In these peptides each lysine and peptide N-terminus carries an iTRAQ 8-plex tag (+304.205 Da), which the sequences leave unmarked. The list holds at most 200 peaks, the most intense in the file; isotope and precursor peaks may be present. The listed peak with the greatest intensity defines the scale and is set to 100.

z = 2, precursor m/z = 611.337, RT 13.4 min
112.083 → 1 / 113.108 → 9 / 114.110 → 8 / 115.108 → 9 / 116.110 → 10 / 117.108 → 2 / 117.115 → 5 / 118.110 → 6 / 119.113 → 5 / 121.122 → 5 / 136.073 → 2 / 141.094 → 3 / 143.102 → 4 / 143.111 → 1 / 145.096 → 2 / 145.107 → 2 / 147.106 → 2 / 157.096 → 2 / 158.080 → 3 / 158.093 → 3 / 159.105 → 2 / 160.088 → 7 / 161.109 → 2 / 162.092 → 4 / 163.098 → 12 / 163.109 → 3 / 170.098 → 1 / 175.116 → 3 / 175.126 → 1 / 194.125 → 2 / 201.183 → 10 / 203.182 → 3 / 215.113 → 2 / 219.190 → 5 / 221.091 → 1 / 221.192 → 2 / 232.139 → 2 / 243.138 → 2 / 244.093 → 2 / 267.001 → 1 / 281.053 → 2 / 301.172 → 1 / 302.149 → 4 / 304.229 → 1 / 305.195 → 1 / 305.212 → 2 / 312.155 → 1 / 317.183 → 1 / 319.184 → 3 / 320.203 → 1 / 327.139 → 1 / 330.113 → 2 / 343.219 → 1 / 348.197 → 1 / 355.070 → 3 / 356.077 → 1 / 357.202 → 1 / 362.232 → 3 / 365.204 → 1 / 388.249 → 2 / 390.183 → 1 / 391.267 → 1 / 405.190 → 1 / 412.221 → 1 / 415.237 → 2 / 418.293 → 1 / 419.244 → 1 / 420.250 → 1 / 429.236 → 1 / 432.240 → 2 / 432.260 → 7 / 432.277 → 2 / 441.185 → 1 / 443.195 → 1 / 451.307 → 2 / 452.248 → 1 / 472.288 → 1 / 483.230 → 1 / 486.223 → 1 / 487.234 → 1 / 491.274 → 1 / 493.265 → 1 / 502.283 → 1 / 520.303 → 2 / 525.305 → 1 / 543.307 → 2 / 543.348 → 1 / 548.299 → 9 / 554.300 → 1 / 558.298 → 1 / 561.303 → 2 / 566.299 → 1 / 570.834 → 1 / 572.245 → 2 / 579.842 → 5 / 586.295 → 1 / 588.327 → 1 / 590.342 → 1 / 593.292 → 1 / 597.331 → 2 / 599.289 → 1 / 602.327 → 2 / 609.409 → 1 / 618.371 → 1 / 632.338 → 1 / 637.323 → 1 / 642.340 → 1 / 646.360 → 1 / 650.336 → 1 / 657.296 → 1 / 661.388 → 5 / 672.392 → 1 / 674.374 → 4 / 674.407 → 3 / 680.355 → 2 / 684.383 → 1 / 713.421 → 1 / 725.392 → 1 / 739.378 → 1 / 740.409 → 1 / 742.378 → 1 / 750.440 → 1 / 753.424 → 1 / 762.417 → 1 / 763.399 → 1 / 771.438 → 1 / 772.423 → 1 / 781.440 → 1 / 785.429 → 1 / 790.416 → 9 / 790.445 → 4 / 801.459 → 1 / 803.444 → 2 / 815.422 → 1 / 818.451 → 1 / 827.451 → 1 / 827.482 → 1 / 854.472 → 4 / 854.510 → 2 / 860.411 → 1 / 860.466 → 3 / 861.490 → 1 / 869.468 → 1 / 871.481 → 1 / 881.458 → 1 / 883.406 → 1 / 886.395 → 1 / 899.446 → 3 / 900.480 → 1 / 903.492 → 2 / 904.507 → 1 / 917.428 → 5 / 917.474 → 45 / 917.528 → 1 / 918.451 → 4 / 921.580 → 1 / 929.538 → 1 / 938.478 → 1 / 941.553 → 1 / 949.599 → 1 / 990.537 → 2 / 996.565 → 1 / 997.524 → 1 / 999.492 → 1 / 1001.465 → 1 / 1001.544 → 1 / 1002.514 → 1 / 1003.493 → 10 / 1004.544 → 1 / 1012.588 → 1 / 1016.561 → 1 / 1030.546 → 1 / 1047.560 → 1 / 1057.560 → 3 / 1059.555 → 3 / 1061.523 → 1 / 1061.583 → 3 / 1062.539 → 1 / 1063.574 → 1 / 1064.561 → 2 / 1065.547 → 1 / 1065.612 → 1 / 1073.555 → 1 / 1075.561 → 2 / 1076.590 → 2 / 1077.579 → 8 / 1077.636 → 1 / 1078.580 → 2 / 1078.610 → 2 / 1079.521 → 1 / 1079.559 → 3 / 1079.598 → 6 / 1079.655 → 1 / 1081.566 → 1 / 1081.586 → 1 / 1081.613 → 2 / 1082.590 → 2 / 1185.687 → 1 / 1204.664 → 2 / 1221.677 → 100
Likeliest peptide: GGEIEISGR
Estimated confidence: 90%
Mods: only the fixed ones
Formula: C44[13C]7H88N15[15N]O18
Protein match: acetate--CoA ligase (ADP-forming) (TEU_10115, A0A097QW02)
Location: 51-59
Organism: Thermococcus eurythermalis
Precursor neutral mass: 1220.659 Da
Order not fixed by the main ion series: G2-E3
Fragment ions: 113.108 = reporter | 114.110 = reporter | 115.108 = reporter | 116.110 = reporter | 117.108 = reporter | 117.115 = reporter | 118.110 = reporter | 119.113 = reporter | 121.122 = reporter | 158.093 = y1-NH3 | 175.116 = y1 | 215.113 = y2-NH3 | 232.139 = y2 | 302.149 = y3-NH3 | 305.212 = whole tag | 362.232 = b1 | 415.237 = y4-NH3 | 432.260 = y4 | 520.303 = a3 | 548.299 = b3 | 561.303 = y5 | 602.327 = parent-H2O(2+) | 661.388 = b4 | 674.374 = y6 | 772.423 = b5-H2O | 790.416 = b5 | 903.492 = b6 | 990.537 = b7 | 1047.560 = b8

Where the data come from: organism=Thermococcus eurythermalis. Sample details: strain: A501; material: cells; medium: Thermococcales rich medium; genome: CP008887-CP008888. Proteins were subjected to digestion with trypsin. Acquisition instrument: TripleTOF 5600.